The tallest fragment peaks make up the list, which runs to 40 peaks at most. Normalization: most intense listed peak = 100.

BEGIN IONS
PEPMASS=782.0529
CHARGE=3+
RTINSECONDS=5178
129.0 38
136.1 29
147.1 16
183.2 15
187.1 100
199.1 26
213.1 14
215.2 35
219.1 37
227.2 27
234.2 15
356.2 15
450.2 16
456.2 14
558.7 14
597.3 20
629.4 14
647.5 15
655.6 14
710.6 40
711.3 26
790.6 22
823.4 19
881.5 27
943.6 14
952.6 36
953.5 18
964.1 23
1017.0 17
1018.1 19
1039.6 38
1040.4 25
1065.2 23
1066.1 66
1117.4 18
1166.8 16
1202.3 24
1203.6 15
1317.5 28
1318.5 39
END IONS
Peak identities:
147.1 y1 +K
234.2 y2 +S
450.2 y4 +SE
597.3 y5 +F
710.6 y6 +I
558.7 y14(3+)
952.6 y16(2+) +ET
1017.0 y17(2+) +E
215.2 b2 +TL
129.0 y1-18
943.6 y16-18(2+)
187.1 a2
136.1 imm(Y)
Candidate: TLPEETLTKEVDDYIFSESK (0.90)
Mods: none
Intensity explained: 38%
Bond coverage: 9 of 19
Stretches of unproven order: T1-L2, E5-T6, L7-Y14, S17-E18

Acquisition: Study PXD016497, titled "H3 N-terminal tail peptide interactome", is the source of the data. The material is from Xenopus laevis. Conditions of this sample: material: egg extract; extract: biotinylated H3.3 N-terminal tail peptide pull-down, streptavidin beads. Enzyme used for proteolysis: trypsin. Acquired on Orbitrap Fusion with HCD. Low-resolution MS/MS; allow 0.5 m/z on fragment masses.